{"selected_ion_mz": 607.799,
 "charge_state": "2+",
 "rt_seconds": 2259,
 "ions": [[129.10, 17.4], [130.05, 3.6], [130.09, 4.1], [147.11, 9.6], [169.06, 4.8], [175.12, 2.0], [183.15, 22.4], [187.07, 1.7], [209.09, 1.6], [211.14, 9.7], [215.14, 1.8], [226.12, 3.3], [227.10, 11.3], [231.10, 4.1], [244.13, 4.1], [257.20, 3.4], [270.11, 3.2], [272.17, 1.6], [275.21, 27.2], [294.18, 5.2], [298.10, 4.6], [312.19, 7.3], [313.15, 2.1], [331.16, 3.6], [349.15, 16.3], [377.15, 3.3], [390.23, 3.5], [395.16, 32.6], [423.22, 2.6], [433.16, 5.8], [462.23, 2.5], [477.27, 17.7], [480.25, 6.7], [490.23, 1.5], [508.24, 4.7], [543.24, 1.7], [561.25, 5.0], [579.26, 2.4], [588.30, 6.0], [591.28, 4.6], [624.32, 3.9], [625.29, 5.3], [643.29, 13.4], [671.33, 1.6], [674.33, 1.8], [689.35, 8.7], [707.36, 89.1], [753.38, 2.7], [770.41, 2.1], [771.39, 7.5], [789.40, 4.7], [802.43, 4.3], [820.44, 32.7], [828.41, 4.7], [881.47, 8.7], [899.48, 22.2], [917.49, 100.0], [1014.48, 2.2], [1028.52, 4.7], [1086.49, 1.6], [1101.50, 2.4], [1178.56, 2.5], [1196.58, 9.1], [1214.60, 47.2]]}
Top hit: LSGEGFGAHSPR, probability 0.90
Modifications: none
Molecular formula: C52H79N17O17
Explained intensity: 12%
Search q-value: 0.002
Residues whose order the peaks leave open: G3-E4, G7-S10
Ion assignments: y1 = 175.12, y2 = 272.17, b6 = 591.28, y6 = 624.32, y7-H2O = 753.38, y7 = 771.39, y8 = 828.41, y10 = 1014.48, y11 = 1101.50, prec = 1214.60

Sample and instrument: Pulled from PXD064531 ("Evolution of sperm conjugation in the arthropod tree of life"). The study traces how sperm conjugation evolved across arthropods and uses comparative proteomics of spermatostyles (sperm conjugate structures) from true bugs to test for molecular convergence with beetles. Spermatostyles pooled from several males were prepared in two replicate samples per species, each split into four gel slices. The sample: organism: Cuerna striata; material: spermatostyles (pooled from several males); extract: SDS-PAGE gel slice, in-gel tryptic digest; fraction: gel slice 2. Digestion: trypsin. The mass spectrometer was Orbitrap Fusion Lumos.